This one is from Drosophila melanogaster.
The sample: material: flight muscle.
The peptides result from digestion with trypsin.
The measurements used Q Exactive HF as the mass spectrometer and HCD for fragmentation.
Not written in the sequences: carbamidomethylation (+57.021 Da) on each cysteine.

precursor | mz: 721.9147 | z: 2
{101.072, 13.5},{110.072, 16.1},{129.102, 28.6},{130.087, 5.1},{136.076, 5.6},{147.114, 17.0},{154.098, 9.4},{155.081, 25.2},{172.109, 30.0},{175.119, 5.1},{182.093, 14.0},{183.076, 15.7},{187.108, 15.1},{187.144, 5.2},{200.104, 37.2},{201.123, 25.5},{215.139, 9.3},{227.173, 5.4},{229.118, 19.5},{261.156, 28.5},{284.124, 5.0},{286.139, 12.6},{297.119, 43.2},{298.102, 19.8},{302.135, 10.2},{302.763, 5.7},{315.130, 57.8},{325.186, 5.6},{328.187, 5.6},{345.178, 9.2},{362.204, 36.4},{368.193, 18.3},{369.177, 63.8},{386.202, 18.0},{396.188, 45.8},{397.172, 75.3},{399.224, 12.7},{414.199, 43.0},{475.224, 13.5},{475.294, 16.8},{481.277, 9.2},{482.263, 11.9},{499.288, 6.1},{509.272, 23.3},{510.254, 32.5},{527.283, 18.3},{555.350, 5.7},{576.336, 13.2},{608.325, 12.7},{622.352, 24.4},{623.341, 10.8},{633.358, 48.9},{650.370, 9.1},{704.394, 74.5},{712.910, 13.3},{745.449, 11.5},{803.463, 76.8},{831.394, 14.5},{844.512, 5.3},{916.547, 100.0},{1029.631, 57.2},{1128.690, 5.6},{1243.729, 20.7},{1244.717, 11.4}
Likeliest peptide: QADVIIVAGTLTNK
Estimated probability: 0.70
Other possibilities: QADVLIVAGTLTNK (confidence 0.25)
Neutral mass: 1441.815 Da
Fragment annotation, assuming the first: 147.114 y1; 261.156 y2; 362.204 y3; 576.336 y5; 633.358 y6; 704.394 y7; 803.463 y8; 916.547 y9; 1029.631 y10; 1243.729 y12; 200.104 b2; 315.130 b3; 414.199 b4; 527.283 b5; 129.102 y1-H2O; 130.087 y1-NH3; 345.178 y3-NH3; 182.093 b2-H2O; 183.076 b2-NH3; 297.119 b3-H2O; 298.102 b3-NH3; 396.188 b4-H2O; 397.172 b4-NH3; 509.272 b5-H2O; 510.254 b5-NH3; 622.352 b6-H2O; 623.341 b6-NH3; 101.072 a1; 172.109 a2; 386.202 a4; 499.288 a5; 712.910 precursor-H2O^2+; 187.144 int. TL-CO; 215.139 int. TL; 286.139 int. ADV; 328.187 int. DVI; 399.224 int. ADVI